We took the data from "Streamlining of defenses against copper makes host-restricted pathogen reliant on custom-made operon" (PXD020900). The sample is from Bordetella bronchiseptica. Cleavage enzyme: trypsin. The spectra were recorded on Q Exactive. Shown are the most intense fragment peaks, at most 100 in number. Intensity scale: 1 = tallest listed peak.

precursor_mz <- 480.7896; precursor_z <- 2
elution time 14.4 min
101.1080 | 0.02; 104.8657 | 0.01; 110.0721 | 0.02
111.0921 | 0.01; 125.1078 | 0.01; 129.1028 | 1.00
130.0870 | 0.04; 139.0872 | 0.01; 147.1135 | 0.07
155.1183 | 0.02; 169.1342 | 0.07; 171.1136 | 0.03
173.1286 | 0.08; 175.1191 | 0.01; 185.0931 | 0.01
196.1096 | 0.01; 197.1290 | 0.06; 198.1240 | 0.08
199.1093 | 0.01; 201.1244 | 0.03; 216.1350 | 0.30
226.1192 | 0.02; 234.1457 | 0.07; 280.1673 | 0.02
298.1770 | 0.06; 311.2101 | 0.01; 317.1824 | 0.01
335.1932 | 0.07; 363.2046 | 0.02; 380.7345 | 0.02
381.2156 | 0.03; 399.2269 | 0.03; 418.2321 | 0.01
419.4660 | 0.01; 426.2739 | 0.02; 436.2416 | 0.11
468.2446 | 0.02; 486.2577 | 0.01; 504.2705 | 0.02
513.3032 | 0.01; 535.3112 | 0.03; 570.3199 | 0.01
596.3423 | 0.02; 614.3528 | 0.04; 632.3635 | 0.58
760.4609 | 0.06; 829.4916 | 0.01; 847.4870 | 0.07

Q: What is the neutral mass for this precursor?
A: Taking the proton mass 1.00728 off the m/z and then multiplying by 2 gives 959.565 Da.

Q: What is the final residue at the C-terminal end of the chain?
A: Lysine (K).

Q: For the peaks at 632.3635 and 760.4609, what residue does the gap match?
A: Gap 128.0974: lysine (K), residue mass 128.0950.

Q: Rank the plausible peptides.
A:
* LSKPVTTSK (0.99)

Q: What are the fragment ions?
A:
129.1028	y1-H2O
632.3635	y6
216.1350	y2-H2O
436.2416	y4
173.1286	a2
147.1135	y1
169.1342	internal PV-CO
847.4870	y8
335.1932	y3
234.1457	y2
760.4609	y7
298.1770	internal PVT
197.1290	internal PV
614.3528	y6-H2O
130.0870	y1-NH3
535.3112	y5
201.1244	b2
399.2269	b8-NH3++
280.1673	internal PVT-H2O
380.7345	y7++
426.2739	b4
101.1080	immonium K
418.2321	y4-H2O
317.1824	y3-H2O
486.2577	internal PVTTS
311.2101	b3-H2O

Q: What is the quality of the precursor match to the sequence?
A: Calc. m/z 480.7898, error -0.5 ppm.

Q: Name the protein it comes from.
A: Chaperonin GroEL (groEL, Q7WNS4), residues 134 to 142.